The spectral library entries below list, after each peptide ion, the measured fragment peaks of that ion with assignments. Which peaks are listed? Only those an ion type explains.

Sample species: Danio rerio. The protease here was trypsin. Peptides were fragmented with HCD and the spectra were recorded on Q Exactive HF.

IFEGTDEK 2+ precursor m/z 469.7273
(120.0814,41) immonium F
(129.1027,100) y1-H2O
(130.0868,42) y1-NH3
(147.1130,52) y1
(233.1653,34) a2
(258.1451,27) y2-H2O
(261.1598,10) b2
(276.1558,13) y2
(492.2358,20) y4
(549.2554,31) y5
(660.2844,11) y6-H2O
(678.2959,43) y6
(825.3649,40) y7
Assignment confidence: very strong, 99%

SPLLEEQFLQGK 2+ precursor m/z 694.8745
(120.0813,16) immonium F
(129.1027,29) y1-H2O
(147.1133,10) y1
(157.0975,50) a2
(183.1496,18) internal PL-CO
(185.0925,62) b2
(204.1349,45) y2
(211.1448,18) internal PL
(280.1658,19) b3-H2O
(298.1767,90) b3
(314.1827,12) y3-H2O
(315.1664,21) y3-NH3
(332.1937,40) y3
(383.2662,17) a4
(411.2615,21) b4
(445.2792,23) y4
(540.3047,14) b5
(592.3470,22) y5
(651.3592,19) y11²⁺
(703.3790,10) y6-NH3
(720.4078,18) y6
(849.4484,49) y7
(960.4852,12) y8-H2O
(978.4916,100) y8
(1091.5747,82) y9
(1204.6580,35) y10
Assignment confidence: very strong, 99%